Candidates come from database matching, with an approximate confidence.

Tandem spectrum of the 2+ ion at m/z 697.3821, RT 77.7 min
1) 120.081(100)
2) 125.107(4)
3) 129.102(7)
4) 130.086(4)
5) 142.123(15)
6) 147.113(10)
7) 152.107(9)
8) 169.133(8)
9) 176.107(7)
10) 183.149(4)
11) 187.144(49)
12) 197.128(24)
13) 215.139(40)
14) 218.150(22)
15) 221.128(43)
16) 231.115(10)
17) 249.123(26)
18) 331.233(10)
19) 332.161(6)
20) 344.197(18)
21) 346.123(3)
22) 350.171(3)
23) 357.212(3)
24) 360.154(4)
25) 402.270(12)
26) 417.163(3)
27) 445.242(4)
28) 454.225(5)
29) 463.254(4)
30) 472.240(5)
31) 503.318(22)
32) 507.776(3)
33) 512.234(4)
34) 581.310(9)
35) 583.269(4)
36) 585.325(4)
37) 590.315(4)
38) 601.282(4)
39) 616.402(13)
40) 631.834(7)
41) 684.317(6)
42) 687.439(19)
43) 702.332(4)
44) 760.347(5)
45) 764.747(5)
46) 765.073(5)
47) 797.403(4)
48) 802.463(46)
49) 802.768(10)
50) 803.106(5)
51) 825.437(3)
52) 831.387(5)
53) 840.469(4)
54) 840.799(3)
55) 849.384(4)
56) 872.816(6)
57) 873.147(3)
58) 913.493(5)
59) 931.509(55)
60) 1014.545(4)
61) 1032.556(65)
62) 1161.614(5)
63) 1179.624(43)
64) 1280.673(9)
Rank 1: LTFTEDALTAIAK - confident, 99%
PTMs: none | Calculated monoisotopic mass: 1392.7500 Da | Error: -0.3 ppm | Share of listed intensity explained: 82% | Protein match: ATP-dependent Clp protease ATP-binding subunit ClpX (clpX, A1B1H7) | Protein positions: 344-356 | Taxon: Paracoccus denitrificans | Measured neutral mass: 1392.750 Da
Fragment ions: 147.113: y1; 218.150: y2; 331.233: y3; 402.270: y4; 503.318: y5; 616.402: y6; 687.439: y7; 802.463: y8; 931.509: y9; 1032.556: y10; 1179.624: y11; 590.315: y11^2+; 1280.673: y12; 215.139: b2; 463.254: b4; 129.102: y1-18; 130.086: y1-17; 913.493: y9-18; 1014.545: y10-18; 507.776: y10-18^2+; 1161.614: y11-18; 581.310: y11-18^2+; 631.834: y12-18^2+; 197.128: b2-18; 344.197: b3-18; 445.242: b4-18; 760.347: b7-18; 187.144: a2; 221.128: internal TF-28; 249.123: internal TF; 332.161: internal TFT-18; 346.123: internal TED; 350.171: internal TFT; 357.212: internal ALTA; 417.163: internal TEDA; 120.081: imm. F

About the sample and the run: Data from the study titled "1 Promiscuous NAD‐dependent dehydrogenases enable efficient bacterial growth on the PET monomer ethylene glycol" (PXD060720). Organism of origin: Paracoccus denitrificans SD1. Sample details: material: cells. Protease for the digest: trypsin. Peptides were fragmented with HCD and the spectra were recorded on Orbitrap Exploris 480.